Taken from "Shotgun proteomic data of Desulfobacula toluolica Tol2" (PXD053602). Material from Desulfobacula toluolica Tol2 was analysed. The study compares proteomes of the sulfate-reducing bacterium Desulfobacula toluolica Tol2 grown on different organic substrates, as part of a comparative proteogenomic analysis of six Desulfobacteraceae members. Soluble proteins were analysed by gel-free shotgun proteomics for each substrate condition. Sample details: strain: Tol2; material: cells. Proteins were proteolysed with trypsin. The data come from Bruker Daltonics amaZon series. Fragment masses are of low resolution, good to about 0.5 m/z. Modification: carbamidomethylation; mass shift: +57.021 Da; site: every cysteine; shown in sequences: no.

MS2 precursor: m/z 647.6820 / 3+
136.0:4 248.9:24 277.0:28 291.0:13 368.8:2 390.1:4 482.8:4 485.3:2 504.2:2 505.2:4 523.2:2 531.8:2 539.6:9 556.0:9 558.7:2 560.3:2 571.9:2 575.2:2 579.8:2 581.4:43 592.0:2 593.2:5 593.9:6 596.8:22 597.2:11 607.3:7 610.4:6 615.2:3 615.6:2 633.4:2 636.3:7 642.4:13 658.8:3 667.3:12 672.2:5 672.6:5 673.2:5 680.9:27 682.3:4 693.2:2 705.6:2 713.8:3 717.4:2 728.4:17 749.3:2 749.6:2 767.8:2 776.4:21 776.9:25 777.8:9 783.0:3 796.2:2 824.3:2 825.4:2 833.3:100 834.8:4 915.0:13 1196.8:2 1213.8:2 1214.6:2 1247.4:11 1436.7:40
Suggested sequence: IYLDMINNHVFPVIPR
Assignment confidence: 99%
Molecular formula: C91H141N23O22S
Calculated mass: 1940.0342 Da
Intensity explained: 70%
Bond coverage: 10 of 15
From protein: Pal: predicted phenylalanine ammonia-lyase (pal, K0N7R8)
Organism: Desulfobacula toluolica
Stretches of unproven order: H9-V10, P12-R16
Identified fragments: 581.4: y5, 291.0: y5^2, 728.4: y6, 482.8: y8^2, 539.6: y9^2, 596.8: y10^2, 1436.7: y12, 776.9: y13^2, 833.3: y14^2, 556.0: y14^3, 915.0: y15^2, 277.0: b2, 390.1: b3, 505.2: b4, 636.3: b5, 749.3: b6, 1213.8: b10, 607.3: b10^2, 680.9: b11^2, 248.9: a2, 136.0: imm(Y), 1214.6: b10 M+1